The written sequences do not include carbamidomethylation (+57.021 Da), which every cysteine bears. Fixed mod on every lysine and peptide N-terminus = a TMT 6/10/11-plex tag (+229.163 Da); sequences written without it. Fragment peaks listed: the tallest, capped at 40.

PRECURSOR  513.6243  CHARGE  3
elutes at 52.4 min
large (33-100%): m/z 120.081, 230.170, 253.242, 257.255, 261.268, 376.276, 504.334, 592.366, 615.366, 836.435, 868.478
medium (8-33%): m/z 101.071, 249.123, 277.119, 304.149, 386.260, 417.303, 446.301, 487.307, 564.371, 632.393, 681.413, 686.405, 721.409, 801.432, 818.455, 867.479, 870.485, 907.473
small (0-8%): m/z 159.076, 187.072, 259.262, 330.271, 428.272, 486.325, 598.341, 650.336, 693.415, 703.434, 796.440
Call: QYSLDAQQK, 99%
Modified residues: only the fixed ones; Chemical formula: C62[13C]8H113N15[15N]2O21; Monoisotopic mass: 1537.8506 Da; Precursor error: +0.3 ppm; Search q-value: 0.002; Protein's organism: Mytilus galloprovincialis
Annotated peaks: y1 376.276, y2 504.334, y3 632.393, y4 703.434, y5 818.455, b4 721.409, b5 836.435, b6 907.473, y2-H2O 486.325, y2-NH3 487.307, y3-NH3 615.366, y4-NH3 686.405, y5-NH3 801.432, a4 693.415, immonium Q 101.071, whole tag 230.170

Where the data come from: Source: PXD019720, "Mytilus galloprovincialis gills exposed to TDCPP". The biological material was derived from Mytilus galloprovincialis. Experimental condition: run type: fraction series; material: gills; mixed conditions: control, solvent control (acetone) and TDCPP 10 µg/L at 7 and 28 days; extract: high pH reversed-phase peptide fraction; fraction: fraction 3. The enzyme used for digestion was trypsin. The experiment used LTQ Orbitrap Elite as its mass spectrometer.